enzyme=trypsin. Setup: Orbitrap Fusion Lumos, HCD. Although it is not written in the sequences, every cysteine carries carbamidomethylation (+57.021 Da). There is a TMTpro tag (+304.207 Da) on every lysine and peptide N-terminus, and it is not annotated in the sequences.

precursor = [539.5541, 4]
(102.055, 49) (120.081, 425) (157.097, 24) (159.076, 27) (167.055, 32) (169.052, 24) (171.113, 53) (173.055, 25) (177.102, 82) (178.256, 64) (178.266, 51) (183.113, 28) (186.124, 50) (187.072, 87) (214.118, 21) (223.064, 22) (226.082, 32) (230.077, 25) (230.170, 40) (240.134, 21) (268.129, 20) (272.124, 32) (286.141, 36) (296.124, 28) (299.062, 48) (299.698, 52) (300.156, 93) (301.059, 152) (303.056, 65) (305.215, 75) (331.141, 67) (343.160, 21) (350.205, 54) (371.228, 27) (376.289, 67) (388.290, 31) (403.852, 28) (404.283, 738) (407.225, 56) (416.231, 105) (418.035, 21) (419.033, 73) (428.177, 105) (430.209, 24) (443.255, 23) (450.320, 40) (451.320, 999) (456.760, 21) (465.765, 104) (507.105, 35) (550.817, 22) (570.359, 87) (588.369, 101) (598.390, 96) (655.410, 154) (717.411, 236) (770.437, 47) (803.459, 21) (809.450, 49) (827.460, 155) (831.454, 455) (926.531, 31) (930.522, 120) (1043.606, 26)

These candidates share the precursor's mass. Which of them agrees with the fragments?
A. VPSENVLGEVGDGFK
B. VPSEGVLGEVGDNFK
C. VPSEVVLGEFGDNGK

Choice A, VPSENVLGEVGDGFK. Match counts for b and y ions: 13 for A, 8 for B and 4 for C.

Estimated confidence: 99%
Marked peaks:
- y1, 451.32
- y2, 598.39
- y2^2, 299.70
- y3, 655.41
- y4, 770.44
- y5, 827.46
- y6, 926.53
- b1, 404.28
- b3, 588.37
- b4, 717.41
- b5, 831.45
- b6, 930.52
- b7, 1043.61
- y5-H2O, 809.45
- b3-H2O, 570.36
- a1, 376.29
- a5, 803.46
- internal VG, 157.10
- internal GE-CO, 159.08
- internal LG, 171.11
- internal GD, 173.06
- internal NV-CO, 186.12
- internal GE, 187.07
- internal NV, 214.12
- internal GDG, 230.08
- internal GEV-H2O, 268.13
- internal VGD, 272.12
- internal GEV, 286.14
- internal LGE, 300.16
- internal ENV, 343.16
- internal PSEN, 428.18
- imm. E, 102.06
- imm. F, 120.08
- tag ion, 305.22